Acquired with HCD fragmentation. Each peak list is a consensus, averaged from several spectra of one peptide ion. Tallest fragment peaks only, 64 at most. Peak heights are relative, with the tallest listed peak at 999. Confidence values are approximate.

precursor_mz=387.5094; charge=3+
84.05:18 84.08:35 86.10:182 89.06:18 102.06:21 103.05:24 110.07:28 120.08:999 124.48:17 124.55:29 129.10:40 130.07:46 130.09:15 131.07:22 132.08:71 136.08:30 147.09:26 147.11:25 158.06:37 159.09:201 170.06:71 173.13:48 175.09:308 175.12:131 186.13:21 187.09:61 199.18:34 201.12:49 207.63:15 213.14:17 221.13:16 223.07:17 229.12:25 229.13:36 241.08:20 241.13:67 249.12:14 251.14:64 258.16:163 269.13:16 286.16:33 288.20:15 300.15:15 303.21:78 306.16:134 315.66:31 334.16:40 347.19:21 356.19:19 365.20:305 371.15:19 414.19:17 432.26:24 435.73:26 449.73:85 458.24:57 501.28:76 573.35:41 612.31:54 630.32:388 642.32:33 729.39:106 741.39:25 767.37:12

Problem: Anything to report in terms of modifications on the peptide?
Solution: Yes, report phosphorylation on S5.

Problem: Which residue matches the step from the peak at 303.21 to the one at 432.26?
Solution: The residue matching the gap of 129.05 is glutamate (E), residue mass 129.04.

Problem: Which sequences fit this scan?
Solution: FWVES(ph)EKR
Chance of being right: 99%

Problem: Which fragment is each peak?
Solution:
84.05: immonium E-H2O
84.08: immonium K-NH3
102.06: immonium E
120.08: immonium F
159.09: immonium W
175.12: y(1)
201.12: int VE-CO
207.63: y(3)-H2O^2
229.12: int VE
251.14: y(4)-H3PO4^2
258.16: int WV-CO
286.16: int WV
303.21: y(2)
306.16: a(2)
315.66: y(5)-H3PO4^2
334.16: b(2)
365.20: y(6)-H3PO4^2
414.19: y(6)^2
432.26: y(3)
458.24: y(7)-H3PO4^2
501.28: y(4)-H3PO4
630.32: y(5)-H3PO4
729.39: y(6)-H3PO4